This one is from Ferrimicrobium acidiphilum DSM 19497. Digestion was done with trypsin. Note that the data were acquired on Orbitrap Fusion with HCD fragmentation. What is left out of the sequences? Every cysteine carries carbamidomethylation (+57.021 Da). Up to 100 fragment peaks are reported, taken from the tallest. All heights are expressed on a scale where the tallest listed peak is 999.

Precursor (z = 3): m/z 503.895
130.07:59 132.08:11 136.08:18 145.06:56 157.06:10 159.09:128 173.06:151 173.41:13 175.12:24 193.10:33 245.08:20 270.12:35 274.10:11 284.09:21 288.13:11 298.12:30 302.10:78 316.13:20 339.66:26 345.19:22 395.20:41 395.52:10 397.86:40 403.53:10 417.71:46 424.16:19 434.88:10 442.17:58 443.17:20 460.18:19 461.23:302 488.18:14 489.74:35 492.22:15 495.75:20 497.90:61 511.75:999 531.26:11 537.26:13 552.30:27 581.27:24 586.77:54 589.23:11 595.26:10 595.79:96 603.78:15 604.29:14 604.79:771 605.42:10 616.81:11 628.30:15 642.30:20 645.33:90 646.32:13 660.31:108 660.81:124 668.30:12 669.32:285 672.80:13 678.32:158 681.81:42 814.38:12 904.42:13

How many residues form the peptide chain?
Residue count: 13.

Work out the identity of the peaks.
y9²⁺	511.75
y10²⁺	604.79
y8²⁺	461.23
y11²⁺	669.32
y6	678.32
b2	173.06
Imm-W	159.09
y6-H2O	660.31
y10-H2O²⁺	595.79
b3	302.10
parent-H2O³⁺	497.90
a2	145.06
y7²⁺	417.71
y3	395.20
int WT-H2O	270.12
int EW-H2O	298.12
y6²⁺	339.66
y5	581.27
y1	175.12
int TSR	345.19
b3-H2O	284.09
int DE	245.08
int EW	316.13
a4	460.18
Imm-Y	136.08
b4	488.18
y8-NH3	904.42
a3	274.10
int WT	288.13
int WTSR	531.26
y10³⁺	403.53

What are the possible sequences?
GDEWTSRPGEGYR (confidence 99%)